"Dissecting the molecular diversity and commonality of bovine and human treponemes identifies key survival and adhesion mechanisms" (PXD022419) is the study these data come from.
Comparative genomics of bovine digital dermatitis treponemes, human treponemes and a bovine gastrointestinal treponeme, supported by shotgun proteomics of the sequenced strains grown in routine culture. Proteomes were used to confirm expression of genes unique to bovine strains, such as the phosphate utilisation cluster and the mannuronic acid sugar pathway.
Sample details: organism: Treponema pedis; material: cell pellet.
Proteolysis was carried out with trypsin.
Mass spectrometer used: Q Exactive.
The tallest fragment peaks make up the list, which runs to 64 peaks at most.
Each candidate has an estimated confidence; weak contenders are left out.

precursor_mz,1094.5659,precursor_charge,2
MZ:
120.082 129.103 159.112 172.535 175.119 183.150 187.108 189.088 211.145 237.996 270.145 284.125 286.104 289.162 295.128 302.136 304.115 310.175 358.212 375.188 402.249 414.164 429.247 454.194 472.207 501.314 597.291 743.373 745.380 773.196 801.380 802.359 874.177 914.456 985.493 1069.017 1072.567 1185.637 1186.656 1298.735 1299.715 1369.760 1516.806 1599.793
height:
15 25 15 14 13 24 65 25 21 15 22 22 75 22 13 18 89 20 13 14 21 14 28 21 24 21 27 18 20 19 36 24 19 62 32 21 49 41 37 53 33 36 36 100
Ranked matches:
- GVGSQENFALIEELAEVLGGR (confidence 0.90)
Molecular formula: C95H154N26O33; Calculated mass: 2187.1172 Da; Cleavages seen: 8 of 20; Neutral mass: 2187.117 Da
Fragment ions: {"y1": 175.119, "y3": 289.162, "y4": 402.249, "y5": 501.314, "y10": 1072.567, "y11": 1185.637, "y12": 1298.735, "y13": 1369.760, "a2": 129.103, "imm(F)": 120.082}